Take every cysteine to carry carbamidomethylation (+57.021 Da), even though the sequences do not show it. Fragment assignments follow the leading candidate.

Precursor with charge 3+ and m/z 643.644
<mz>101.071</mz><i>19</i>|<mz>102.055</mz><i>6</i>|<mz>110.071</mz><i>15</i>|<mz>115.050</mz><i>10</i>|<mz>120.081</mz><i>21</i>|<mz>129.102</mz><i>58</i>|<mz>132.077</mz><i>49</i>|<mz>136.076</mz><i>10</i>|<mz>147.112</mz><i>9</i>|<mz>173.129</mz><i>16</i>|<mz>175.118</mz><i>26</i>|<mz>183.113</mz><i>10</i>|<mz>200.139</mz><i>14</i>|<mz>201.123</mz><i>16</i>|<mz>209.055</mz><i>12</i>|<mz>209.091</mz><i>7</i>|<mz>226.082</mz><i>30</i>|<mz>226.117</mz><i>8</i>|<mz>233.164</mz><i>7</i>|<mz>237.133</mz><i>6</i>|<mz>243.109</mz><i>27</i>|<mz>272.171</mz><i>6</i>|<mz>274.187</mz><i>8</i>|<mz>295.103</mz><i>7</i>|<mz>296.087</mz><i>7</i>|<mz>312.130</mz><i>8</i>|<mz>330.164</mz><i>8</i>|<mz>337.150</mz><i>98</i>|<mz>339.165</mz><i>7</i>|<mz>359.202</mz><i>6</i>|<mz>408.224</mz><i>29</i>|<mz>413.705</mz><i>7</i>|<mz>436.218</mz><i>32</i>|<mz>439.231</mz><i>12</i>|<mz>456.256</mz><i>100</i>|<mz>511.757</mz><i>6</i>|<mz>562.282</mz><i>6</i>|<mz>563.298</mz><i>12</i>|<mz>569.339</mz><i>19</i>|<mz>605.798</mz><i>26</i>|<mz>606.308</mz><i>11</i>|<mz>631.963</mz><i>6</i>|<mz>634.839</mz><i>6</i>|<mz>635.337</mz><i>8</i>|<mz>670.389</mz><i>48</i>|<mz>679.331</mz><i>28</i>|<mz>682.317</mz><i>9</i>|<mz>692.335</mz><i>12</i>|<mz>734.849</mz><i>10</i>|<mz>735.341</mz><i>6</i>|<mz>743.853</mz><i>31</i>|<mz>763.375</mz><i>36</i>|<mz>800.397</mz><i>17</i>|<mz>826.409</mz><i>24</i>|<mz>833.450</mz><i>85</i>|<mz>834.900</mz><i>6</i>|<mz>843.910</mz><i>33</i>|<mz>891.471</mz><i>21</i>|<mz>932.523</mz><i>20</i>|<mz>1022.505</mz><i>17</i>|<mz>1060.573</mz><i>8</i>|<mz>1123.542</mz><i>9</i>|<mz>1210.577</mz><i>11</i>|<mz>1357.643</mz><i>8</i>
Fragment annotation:
175.118: y1 +R
563.298: y4 +MKE
692.335: y5 +E
763.375: y6 +A
891.471: y7 +K
1022.505: y8 +M
511.757: y8^2+
1123.542: y9 +T
562.282: y9^2+
1210.577: y10 +S
605.798: y10^2+
1357.643: y11 +F
679.331: y11^2+
743.853: y12^2+ +E
800.397: y13^2+ +L
843.910: y14^2+ +S
243.109: b2 +NQ
734.849: y12-18^2+
735.341: y12-17^2+
834.900: y14-18^2+
226.082: b2-17
312.130: b3-18
330.164: int. SLE
101.071: immonium Q
102.055: immonium E
120.081: immonium F
Putative peptide: NQSLEFSTMKAEMKER
Confidence: 99%
Modified residues: none
Calculated monoisotopic mass: 1927.9132 Da
Bond coverage: 12 of 15
From protein: A-kinase anchor protein 4 (AKAP4, Q5JQC9)
Order not fixed by the main ion series: N1-Q2, M13-E15

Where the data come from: The sample analysed here came from Homo sapiens. Conditions of this sample: material: ejaculated spermatozoa. Enzymatic digestion was performed using trypsin. Fragmentation method: HCD.